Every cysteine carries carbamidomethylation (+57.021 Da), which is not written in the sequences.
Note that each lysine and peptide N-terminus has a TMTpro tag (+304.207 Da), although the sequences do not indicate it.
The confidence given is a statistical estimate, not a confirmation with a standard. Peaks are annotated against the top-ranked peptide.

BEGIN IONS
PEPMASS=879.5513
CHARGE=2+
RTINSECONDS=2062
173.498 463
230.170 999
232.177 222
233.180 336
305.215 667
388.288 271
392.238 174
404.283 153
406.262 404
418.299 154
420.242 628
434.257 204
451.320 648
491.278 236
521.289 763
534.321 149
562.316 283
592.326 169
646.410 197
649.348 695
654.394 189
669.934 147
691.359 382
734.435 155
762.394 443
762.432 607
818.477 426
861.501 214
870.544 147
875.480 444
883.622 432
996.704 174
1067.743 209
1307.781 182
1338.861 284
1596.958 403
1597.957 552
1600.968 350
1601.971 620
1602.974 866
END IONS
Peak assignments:
| m/z | ion |
|---|---|
| 305.215 | whole tag |
| 420.242 | b1 |
| 451.320 | y1 |
| 491.278 | b2 |
| 534.321 | a3 |
| 562.316 | b3 |
| 654.394 | b7(2+) |
| 669.934 | y7(2+) |
| 691.359 | b4 |
| 762.394 | b5 |
| 870.544 | parent-H2O(2+) |
| 875.480 | b6 |
| 883.622 | y2 |
| 996.704 | y3 |
| 1067.743 | y4 |
| 1307.781 | b7 |
| 1338.861 | y7 |
Likeliest peptide: DAAEAIKK (high)
Calculated monoisotopic mass: 1757.0869 Da
Explained intensity: 38%
Cleavages seen: 7 of 7
Neutral mass: 1757.088 Da
Stretches of unproven order: none

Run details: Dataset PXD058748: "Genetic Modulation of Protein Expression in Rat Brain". Sample species: Rattus norvegicus. Recorded for this sample: material: whole brain. Peptides were produced with trypsin as the protease. Instrument = Orbitrap Fusion; fragmentation = HCD.